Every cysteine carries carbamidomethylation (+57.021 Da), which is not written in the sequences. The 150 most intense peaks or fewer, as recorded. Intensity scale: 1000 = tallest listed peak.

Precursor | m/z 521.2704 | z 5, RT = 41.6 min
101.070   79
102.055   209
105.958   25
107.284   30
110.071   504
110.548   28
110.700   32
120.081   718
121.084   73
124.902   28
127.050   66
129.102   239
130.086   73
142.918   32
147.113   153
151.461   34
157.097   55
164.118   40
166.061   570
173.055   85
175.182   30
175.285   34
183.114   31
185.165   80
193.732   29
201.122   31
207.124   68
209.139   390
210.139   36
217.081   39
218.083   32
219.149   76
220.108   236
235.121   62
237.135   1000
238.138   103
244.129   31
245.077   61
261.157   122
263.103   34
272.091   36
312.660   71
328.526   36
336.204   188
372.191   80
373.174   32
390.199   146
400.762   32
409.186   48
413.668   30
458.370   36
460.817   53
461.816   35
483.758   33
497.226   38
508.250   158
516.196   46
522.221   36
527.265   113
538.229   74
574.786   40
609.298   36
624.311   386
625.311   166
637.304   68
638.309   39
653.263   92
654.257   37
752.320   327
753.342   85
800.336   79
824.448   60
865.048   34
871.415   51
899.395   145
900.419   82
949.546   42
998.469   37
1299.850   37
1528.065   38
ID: VHVGDEDFVHLRVFQSLPHENK, 99%
Modifications: none
Error: +2.6 ppm
Share of listed intensity explained: 70%
Backbone bonds with an ion: 12 of 21
From protein: Cystatin-B (CSTB, P04080)
Species: Homo sapiens
Observed mass: 2601.316 Da
Order not fixed by the main ion series: V1-H2, G4-D5, H10-L17
Peak identities: 101.070 immonium Q, 102.055 immonium E, 110.071 immonium H, 120.081 immonium F, 121.084 immonium F iso1, 129.102 y1-H2O, 130.086 y1-NH3, 147.113 y1, 157.097 int VG, 173.055 int GD, 183.114 int SL-H2O, 201.122 int SL, 207.124 int PH-CO, 209.139 a2, 217.081 int DE-CO, 235.121 int PH, 237.135 b2, 238.138 b2 iso1, 244.129 y2-NH3, 245.077 int DE, 261.157 y2, 263.103 int DF, 312.660 y5++, 336.204 b3, 372.191 y3-H2O, 373.174 y3-NH3, 390.199 y3, 409.186 int HVGD, 508.250 b5, 527.265 y4, 609.298 a6, 624.311 y5, 625.311 y5 iso1, 637.304 b6, 638.309 b6 iso1, 752.320 b7, 899.395 b8, 998.469 b9

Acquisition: The sample originates from Homo sapiens. Digestion enzyme: trypsin. Acquired with HCD fragmentation.